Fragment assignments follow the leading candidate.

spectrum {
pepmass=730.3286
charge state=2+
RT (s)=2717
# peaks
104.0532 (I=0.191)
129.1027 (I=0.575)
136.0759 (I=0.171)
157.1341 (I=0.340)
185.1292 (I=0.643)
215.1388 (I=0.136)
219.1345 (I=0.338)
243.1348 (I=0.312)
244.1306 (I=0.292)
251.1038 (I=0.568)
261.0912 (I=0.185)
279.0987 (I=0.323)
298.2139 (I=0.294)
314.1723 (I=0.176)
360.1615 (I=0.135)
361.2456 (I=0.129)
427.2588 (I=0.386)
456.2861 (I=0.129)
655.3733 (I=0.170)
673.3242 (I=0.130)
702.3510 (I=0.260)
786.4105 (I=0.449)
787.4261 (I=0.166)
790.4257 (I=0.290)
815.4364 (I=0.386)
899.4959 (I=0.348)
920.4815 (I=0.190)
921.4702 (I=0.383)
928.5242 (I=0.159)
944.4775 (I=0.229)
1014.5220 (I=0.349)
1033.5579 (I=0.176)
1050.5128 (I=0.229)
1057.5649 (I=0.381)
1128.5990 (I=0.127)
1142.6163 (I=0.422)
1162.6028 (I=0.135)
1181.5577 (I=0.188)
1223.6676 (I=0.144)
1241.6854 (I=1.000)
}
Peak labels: 361.25: y3 +TLK, 790.43: y6 +GWW, 921.47: y7 +M, 1050.51: y8 +E, 1181.56: y9 +M, 279.10: b2 +DY, 129.10: y1-H2O, 261.09: b2-H2O, 251.10: a2, 104.05: imm(M), 136.08: imm(Y)
Peptide matches: {"DYMEMGWWTLK": "99%"}
PTMs: none | Theoretical neutral mass: 1458.6312 Da | Precursor error: +7.8 ppm | Matched intensity: 28% | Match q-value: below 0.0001 | Observed mass: 1458.643 Da | Order not shown by the fragments: D1-Y2, G6-W8, T9-K11
Looks chimeric with: LALELDMIDKVIS [z=2] - 185.13: b2, 219.13: y2, 298.21: b3, 427.26: b4, 655.37: b6, 786.41: b7, 899.50: b8, 920.48: y8, 1014.52: b9, 1033.56: y9, 1142.62: b10, 1162.60: y10, 1241.69: b11

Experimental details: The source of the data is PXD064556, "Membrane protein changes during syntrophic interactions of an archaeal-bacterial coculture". The study covers Nitratidesulfovibrio vulgaris str. Hildenborough and Methanococcus maripaludis S2. The sample: material: whole cells; medium: CCMA medium, anaerobic, 37 °C; time: stationary phase. Proteolysis was carried out with trypsin. Acquisition details: instrument Orbitrap Exploris 480, fragmentation HCD.